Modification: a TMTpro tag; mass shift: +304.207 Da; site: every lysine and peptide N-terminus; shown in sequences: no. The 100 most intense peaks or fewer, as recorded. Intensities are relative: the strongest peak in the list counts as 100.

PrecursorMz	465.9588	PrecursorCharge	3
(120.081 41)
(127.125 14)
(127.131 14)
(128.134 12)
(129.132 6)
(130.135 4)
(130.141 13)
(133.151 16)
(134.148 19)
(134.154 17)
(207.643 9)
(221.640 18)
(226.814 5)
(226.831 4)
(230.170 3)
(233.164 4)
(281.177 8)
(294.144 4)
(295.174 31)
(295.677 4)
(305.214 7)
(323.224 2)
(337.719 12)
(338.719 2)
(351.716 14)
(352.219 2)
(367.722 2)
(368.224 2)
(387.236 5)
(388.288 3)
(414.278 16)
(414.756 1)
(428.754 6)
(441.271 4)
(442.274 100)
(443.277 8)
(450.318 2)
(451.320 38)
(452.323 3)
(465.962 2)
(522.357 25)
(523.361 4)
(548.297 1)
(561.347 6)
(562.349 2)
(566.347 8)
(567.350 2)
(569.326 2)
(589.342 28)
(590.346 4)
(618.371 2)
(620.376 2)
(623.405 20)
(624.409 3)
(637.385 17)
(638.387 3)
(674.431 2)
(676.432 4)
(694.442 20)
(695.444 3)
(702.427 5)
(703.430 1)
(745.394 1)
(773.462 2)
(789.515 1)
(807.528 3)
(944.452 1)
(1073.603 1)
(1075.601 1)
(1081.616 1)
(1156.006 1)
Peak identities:
- y1 +K, 451.320
- y2 +A, 522.357
- y3 +T, 623.405
- y4 +A, 694.442
- y5 +L, 807.528
- b1 +H, 442.274
- b1^2+, 221.640
- b2 +F, 589.342
- b2^2+, 295.174
- b3 +L, 702.427
- b3^2+, 351.716
- b4 +A, 773.462
- b4^2+, 387.236
- y4-18, 676.432
- y5-18, 789.515
- b5-18^2+, 428.754
- a1, 414.278
- a2, 561.347
- a3, 674.431
- p^3+, 465.962
- imm F, 120.081
- tag ion, 305.214
- tag reporter, 127.125
- tag reporter, 127.131
- tag reporter, 128.134
- tag reporter, 129.132
- tag reporter, 130.135
- tag reporter, 130.141
- tag reporter, 133.151
- tag reporter, 134.148
- tag reporter, 134.154
- b2^2+ M+1, 295.677
- b3^2+ M+1, 352.219
- b1 M+1, 443.277
- y1 M+1, 452.323
- y2 M+1, 523.361
- a2 M+1, 562.349
- b2 M+1, 590.346
- y3 M+1, 624.409
- y4 M+1, 695.444
- b3 M+1, 703.430
Match: HFLATAK 99%
Calculated mass: 1394.8531 Da; Error: +1.0 ppm; Backbone bonds with an ion: 6 of 6; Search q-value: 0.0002; Residues whose order the peaks leave open: none

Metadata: Digested with trypsin. The mass spectrometer used for acquisition was Orbitrap Fusion Lumos.